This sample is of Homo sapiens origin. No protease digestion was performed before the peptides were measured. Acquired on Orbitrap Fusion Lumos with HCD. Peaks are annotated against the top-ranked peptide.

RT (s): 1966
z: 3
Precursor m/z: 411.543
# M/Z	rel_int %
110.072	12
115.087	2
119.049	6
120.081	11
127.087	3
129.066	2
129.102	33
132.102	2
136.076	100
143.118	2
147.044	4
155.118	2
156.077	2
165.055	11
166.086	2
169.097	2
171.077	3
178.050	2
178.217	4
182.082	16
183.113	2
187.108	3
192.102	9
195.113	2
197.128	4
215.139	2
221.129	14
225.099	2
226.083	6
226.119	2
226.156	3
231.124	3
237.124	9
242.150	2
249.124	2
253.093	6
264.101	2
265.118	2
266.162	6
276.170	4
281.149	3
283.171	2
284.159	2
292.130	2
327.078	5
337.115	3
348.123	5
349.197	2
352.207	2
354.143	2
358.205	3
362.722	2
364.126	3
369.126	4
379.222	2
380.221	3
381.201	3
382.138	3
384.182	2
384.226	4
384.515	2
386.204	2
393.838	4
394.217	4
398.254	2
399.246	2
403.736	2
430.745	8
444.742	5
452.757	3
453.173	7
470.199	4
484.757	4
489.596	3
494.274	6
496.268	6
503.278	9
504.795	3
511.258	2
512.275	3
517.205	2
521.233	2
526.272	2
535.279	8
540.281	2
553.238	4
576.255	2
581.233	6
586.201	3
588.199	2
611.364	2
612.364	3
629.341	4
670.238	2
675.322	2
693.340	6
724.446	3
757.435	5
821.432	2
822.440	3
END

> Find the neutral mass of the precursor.
1231.607 Da, from (m/z − 1.00728) × 3.

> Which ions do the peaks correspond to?
y1 +Y at 182.082, y2 +V at 281.149, y5 +HKM(ox) at 693.340, y6 +K at 821.432, y7++ +F at 484.757, y8++ +T at 535.279, b2 +YT at 265.118, b4 +FK at 540.281, b8++ at 526.272, y5-CH4SO at 629.341, y6-CH4SO at 757.435, y7-CH4SO++ at 452.757, y8-CH4SO++ at 503.278, b6-H2O++ at 394.217, a2 at 237.124, imm(H) at 110.072, imm(F) at 120.081, imm(Y) at 136.076

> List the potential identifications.
  YTFKHKM(ox)VY: 0.99

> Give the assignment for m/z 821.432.
What appears at m/z 821.432 is y6, namely the last 6 residues (KHKMVY), charge 1+.

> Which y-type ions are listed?
y1, y2, y5, y6, y7 and y8.

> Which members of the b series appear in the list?
b2, b4 and b8.